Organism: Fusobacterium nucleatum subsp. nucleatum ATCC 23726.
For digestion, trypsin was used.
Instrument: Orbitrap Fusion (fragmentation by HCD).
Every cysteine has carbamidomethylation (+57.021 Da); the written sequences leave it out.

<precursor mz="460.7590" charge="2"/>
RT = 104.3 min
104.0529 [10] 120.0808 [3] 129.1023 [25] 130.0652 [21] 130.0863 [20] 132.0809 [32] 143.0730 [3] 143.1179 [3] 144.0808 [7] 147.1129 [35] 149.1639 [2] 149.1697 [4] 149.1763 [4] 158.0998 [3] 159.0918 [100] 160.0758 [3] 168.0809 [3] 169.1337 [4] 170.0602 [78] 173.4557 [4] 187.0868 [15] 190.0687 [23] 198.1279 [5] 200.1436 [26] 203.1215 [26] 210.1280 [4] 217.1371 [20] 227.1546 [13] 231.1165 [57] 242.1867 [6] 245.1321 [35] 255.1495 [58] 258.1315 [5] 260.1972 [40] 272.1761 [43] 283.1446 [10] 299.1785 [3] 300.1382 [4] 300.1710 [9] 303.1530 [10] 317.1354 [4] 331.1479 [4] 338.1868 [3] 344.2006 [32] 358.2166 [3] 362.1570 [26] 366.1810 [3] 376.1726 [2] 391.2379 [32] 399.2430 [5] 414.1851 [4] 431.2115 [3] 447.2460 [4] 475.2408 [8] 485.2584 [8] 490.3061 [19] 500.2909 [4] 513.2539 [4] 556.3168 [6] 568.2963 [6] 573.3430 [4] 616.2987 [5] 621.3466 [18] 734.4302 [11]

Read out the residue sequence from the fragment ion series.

In neutral form, the 2+ precursor at m/z 460.7590 has a mass of 919.503 Da.

Starting from water plus a proton (19.018), the y series reads from the C-terminus:
y1 147.1129: +128.0951 = K
y2 260.1972: +113.0843 = L/I
y3 391.2379: +131.0407 = M
y4 490.3061: +99.0682 = V
y5 621.3466: +131.0405 = M
y6 734.4302: +113.0836 = L/I
From the end of the y ladder to the whole peptide (MH+): 186.08 = W

Series: b; read from: N-terminus; start: a proton (1.007):
b2 300.1710: +299.1637 = a gap that could be L/I + W
b3 431.2115: +131.0405 = M

WLMVMLK, calculated mass 919.502 Da, is the peptide that was matched. The mass differences alone cannot distinguish L from I.

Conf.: firm, 99%
Fragment assignments: imm. M 104.0529, y(1)-H2O 129.1023, y(1)-NH3 130.0863, y(1) 147.1129, imm. W 159.0918, y(2)-H2O 242.1867, y(2) 260.1972, a(2) 272.1761, b(2) 300.1710, LMV internal 344.2006, MVM internal 362.1570, y(3) 391.2379, b(3) 431.2115, LMVM internal 475.2408, y(4) 490.3061, y(5) 621.3466, y(6) 734.4302